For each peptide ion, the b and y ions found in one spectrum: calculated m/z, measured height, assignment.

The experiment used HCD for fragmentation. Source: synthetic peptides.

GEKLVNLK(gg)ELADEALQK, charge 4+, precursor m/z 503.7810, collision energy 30
147.113 / 0.380 [y1]
187.071 / 0.240 [b2]
230.150 / 0.090 [y4^2]
275.171 / 0.380 [y2]
315.166 / 0.160 [b3]
321.184 / 0.050 [b6^2]
387.703 / 0.060 [y7^2]
388.255 / 0.600 [y3]
428.250 / 0.460 [b4]
459.293 / 0.990 [y4]
498.795 / 0.090 [b8^2]
527.319 / 0.620 [b5]
563.317 / 0.130 [b9^2]
588.335 / 0.560 [y5]
619.859 / 0.120 [b10^2]
629.836 / 0.430 [y10^2]
641.362 / 0.570 [b6]
655.377 / 0.090 [b11^2]
686.378 / 0.280 [y11^2]
703.362 / 1.000 [y6]
712.891 / 0.120 [b12^2]
754.446 / 0.330 [b7]
774.399 / 0.490 [y7]
777.412 / 0.080 [b13^2]
887.483 / 0.180 [y8]
1016.526 / 0.130 [y9]

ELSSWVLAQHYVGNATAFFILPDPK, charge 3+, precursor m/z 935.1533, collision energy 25
243.134 / 0.472 [b2]
244.166 / 1.000 [y2]
456.245 / 0.833 [y4]
569.329 / 0.528 [y5]
576.296 / 0.083 [b10^2]
603.277 / 0.111 [b5]
657.828 / 0.111 [b11^2]
682.413 / 0.417 [y6]
702.346 / 0.111 [b6]
815.430 / 0.250 [b7]
828.412 / 0.306 [b15^2]
829.482 / 0.722 [y7]
895.467 / 0.111 [y16^2]
914.455 / 0.111 [b17^2]
959.497 / 0.139 [y17^2]
976.550 / 0.806 [y8]
987.989 / 0.111 [b18^2]
995.015 / 0.500 [y18^2]
1047.587 / 0.528 [y9]
1051.557 / 0.583 [y19^2]
1101.091 / 0.472 [y20^2]
1148.635 / 0.750 [y10]
1194.131 / 0.111 [y21^2]
1219.672 / 0.111 [y11]
1237.647 / 0.139 [y22^2]
1281.163 / 0.278 [y23^2]
1390.737 / 0.556 [y13]
1413.716 / 0.278 [b12]
1489.805 / 0.111 [y14]

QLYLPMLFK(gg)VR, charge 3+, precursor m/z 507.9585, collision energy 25
175.119 / 0.070 [y1]
242.150 / 0.050 [b2]
258.666 / 0.030 [y3^2]
274.187 / 0.170 [y2]
332.200 / 0.270 [y4^2]
388.742 / 0.140 [y5^2]
405.213 / 0.060 [b3]
454.263 / 0.020 [y6^2]
502.789 / 1.000 [y7^2]
516.325 / 0.380 [y3]
518.297 / 0.230 [b4]
559.331 / 0.160 [y8^2]
615.350 / 0.160 [b5]
640.863 / 0.040 [y9^2]
663.394 / 0.920 [y4]
746.391 / 0.300 [b6]
776.478 / 0.490 [y5]
859.475 / 0.090 [b7]
907.518 / 0.080 [y6]
1004.571 / 0.100 [y7]
1006.543 / 0.020 [b8]

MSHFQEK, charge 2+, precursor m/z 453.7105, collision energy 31
147.113 / 0.330 [y1]
219.080 / 0.080 [b2]
276.155 / 0.170 [y2]
344.674 / 1.000 [y5^2]
356.139 / 0.200 [b3]
388.190 / 0.640 [y6^2]
404.214 / 0.130 [y3]
503.207 / 0.080 [b4]
551.282 / 0.680 [y4]
631.266 / 0.090 [b5]
688.341 / 0.320 [y5]
760.308 / 0.050 [b6]
775.373 / 0.460 [y6]